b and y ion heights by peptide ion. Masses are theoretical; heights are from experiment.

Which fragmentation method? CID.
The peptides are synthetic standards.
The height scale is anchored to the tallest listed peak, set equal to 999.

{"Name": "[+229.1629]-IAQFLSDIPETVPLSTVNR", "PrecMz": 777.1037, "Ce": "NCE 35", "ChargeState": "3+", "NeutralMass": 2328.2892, "peak_mz": [289.162, 343.254, 388.230, 393.727, 414.291, 489.278, 493.785, 542.350, 558.306, 576.310, 606.833, 663.375, 689.394, 720.888, 786.447, 802.502, 820.946, 885.515, 889.534, 894.481, 986.563, 1004.561, 1115.605, 1117.646, 1212.658, 1214.698, 1543.857], "intensity": [15, 75, 30, 60, 15, 60, 30, 45, 30, 60, 835, 45, 119, 89, 999, 45, 30, 89, 15, 15, 45, 164, 15, 492, 239, 60, 30], "ann": ["y2", "b1", "y3", "y7++", "b2", "y4", "y9++", "b3", "y10++", "y5", "y11++", "y12++", "y6", "y13++", "y7", "b5", "y15++", "y8", "b6", "y16++", "y9", "b7", "y10", "b8", "y11", "b9", "b12"]}

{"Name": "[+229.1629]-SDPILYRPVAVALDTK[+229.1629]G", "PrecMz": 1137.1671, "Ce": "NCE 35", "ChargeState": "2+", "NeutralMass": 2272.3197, "peak_mz": [432.229, 433.297, 534.345, 649.372, 762.456, 816.488, 833.493, 870.498, 921.556, 932.561, 1003.599, 1074.615, 1099.651, 1199.720, 1739.989, 1842.105], "intensity": [40, 10, 100, 20, 10, 10, 20, 50, 999, 10, 10, 20, 60, 50, 70, 50], "ann": ["b2", "y2", "y3", "y4", "y5", "y13++", "y6", "b14++", "y15++", "y7", "y8", "b7", "b16++", "y10", "b14", "y15"]}

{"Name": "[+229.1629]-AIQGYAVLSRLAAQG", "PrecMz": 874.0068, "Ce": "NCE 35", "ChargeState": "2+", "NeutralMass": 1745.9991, "peak_mz": [301.207, 414.291, 457.775, 459.256, 542.350, 599.371, 615.357, 644.882, 667.365, 701.424, 702.389, 736.943, 762.435, 772.462, 815.473, 833.472, 836.491, 914.542, 932.540, 985.579, 1045.624, 1132.656, 1148.642, 1205.664, 1288.757, 1333.722, 1401.842, 1446.806, 1472.879, 1543.916], "intensity": [250, 320, 30, 10, 280, 190, 90, 210, 50, 180, 200, 310, 390, 350, 280, 440, 999, 230, 500, 350, 230, 80, 180, 569, 30, 470, 20, 290, 40, 40], "ann": ["b1", "b2", "y9++", "y5", "b3", "b4", "y6", "b10++", "y13++", "b11++", "y7", "b12++", "b5", "b13++", "y8", "b6", "b14++", "y9", "b7", "y10", "b8", "b9", "y11", "y12", "b10", "y13", "b11", "y14", "b12", "b13"]}

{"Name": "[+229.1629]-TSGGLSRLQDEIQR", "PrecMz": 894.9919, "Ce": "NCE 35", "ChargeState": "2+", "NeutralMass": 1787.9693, "peak_mz": [303.178, 331.218, 416.262, 418.250, 444.759, 475.271, 529.291, 532.293, 545.304, 622.843, 645.377, 657.860, 660.331, 686.371, 687.365, 729.887, 732.409, 743.907, 788.390, 807.936, 901.474, 1001.594, 1129.653, 1144.607, 1244.680, 1373.722, 1458.766, 1486.806, 1614.865], "intensity": [20, 20, 100, 10, 10, 10, 10, 10, 719, 150, 40, 30, 40, 40, 100, 30, 20, 50, 20, 230, 20, 10, 40, 10, 999, 70, 20, 30, 110], "ann": ["y2", "b1", "y3", "b2", "b7++", "b3", "y8++", "b4", "y4", "b10++", "b5", "y11++", "y5", "y12++", "b11++", "y13++", "b6", "b12++", "y6", "b13++", "y7", "b8", "b9", "y9", "b10", "b11", "y13", "b12", "b13"]}

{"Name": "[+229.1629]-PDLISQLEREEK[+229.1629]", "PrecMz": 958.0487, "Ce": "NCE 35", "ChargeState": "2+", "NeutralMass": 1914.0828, "peak_mz": [376.276, 442.250, 505.318, 555.334, 624.343, 634.361, 641.372, 668.418, 680.885, 705.893, 737.427, 755.450, 770.414, 790.462, 794.941, 883.509, 919.505, 996.593, 1032.589, 1125.635, 1160.647, 1247.679, 1281.736, 1360.763, 1410.779, 1473.847, 1539.822, 1588.874], "intensity": [190, 500, 90, 190, 20, 70, 30, 180, 50, 70, 999, 70, 220, 340, 20, 260, 80, 80, 90, 240, 50, 270, 40, 120, 70, 320, 130, 20], "ann": ["y1", "b2", "y2", "b3", "y8++", "y3", "b9++", "b4", "y9++", "b10++", "y10++", "b5", "b11++", "y4", "y11++", "b6", "y5", "b7", "y6", "b8", "y7", "y8", "b9", "y9", "b10", "y10", "b11", "y11"]}